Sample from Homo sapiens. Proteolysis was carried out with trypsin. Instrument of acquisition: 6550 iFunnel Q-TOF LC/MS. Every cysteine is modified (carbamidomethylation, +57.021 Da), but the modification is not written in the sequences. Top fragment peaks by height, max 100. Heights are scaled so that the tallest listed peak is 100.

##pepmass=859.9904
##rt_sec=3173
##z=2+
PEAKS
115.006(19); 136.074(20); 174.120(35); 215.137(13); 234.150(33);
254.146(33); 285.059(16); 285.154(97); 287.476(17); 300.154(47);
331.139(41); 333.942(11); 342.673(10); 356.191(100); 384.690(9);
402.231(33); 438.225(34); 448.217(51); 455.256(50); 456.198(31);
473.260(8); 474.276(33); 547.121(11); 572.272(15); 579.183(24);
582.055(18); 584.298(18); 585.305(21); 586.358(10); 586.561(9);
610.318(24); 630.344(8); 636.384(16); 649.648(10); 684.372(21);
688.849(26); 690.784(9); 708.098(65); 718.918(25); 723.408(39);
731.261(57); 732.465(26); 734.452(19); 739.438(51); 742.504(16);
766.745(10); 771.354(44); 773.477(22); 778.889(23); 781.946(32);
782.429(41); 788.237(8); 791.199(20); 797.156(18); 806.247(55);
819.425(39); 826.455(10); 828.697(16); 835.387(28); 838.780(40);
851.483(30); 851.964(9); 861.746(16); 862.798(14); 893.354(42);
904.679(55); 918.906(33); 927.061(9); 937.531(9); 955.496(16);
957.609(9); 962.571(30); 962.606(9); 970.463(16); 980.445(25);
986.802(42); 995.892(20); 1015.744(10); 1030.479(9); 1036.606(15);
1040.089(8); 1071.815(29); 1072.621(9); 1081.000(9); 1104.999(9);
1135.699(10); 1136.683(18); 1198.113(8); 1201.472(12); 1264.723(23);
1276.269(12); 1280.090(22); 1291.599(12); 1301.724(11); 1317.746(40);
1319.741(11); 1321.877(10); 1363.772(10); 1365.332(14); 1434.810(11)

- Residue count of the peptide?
  Length: 16 residues.

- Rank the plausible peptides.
    [+43.0058]-LQAVEVVITHLAPGTK: 90%

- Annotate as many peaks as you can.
  402.231	y4
473.260	y5
586.358	y6
723.408	y7
937.531	y9
1036.606	y10
1135.699	y11
1264.723	y12
1363.772	y13
1434.810	y14
781.946	y15++
285.154	b2
356.191	b3
455.256	b4
584.298	b5
782.429	b7
1317.746	b12
438.225	b4-NH3
851.483	parent-NH3++
300.154	int AVE

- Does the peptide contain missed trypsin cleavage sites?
  No missed sites.